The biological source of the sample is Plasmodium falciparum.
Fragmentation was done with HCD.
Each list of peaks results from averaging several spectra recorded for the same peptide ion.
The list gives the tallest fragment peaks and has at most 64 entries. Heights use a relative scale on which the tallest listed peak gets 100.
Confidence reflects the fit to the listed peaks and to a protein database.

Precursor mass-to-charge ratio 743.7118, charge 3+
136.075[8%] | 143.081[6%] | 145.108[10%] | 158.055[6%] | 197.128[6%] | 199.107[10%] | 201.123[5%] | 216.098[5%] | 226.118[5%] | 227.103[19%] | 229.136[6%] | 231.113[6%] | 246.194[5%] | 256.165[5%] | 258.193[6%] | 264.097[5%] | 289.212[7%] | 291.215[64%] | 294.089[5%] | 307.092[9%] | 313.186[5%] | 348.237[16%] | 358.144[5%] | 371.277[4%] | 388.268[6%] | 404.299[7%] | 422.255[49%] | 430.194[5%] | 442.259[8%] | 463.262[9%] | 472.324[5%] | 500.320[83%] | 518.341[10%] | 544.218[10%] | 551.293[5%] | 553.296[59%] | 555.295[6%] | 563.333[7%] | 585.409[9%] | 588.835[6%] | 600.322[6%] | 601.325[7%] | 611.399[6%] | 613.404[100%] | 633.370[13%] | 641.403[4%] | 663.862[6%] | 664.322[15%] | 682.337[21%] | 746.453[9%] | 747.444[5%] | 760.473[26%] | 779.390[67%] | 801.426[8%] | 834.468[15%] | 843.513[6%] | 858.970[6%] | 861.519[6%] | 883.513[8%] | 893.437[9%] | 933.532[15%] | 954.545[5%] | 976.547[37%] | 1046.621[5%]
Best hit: (+144.10)-LLELFTDLSC(+57.02)NPEMMK(+144.10) (confidence 99%)
Modifications: an iTRAQ 4-plex tag on the N-terminus, carbamidomethylation on C10 and an iTRAQ 4-plex tag on K16
Elemental formula: C92[13C]6H161N21[15N]2O29S3
Calculated mass: 2228.1135 Da
Share of listed intensity explained: 67%
Bond coverage: 13 of 15
Identified fragments:
- b4, 613.40
- b3, 500.32
- y5, 779.39
- y1, 291.22
- y3, 553.30
- y2, 422.26
- b7, 976.55
- b5, 760.47
- y4, 682.34
- int(PE), 227.10
- y4-H2O, 664.32
- int(PE-CO), 199.11
- intact tag, 145.11
- y6, 893.44
- a4, 585.41
- b1, 258.19
- b6-H2O, 843.51
- b6, 861.52
- int(PEM), 358.14
- int(LS), 201.12
- a3, 472.32
- b2, 371.28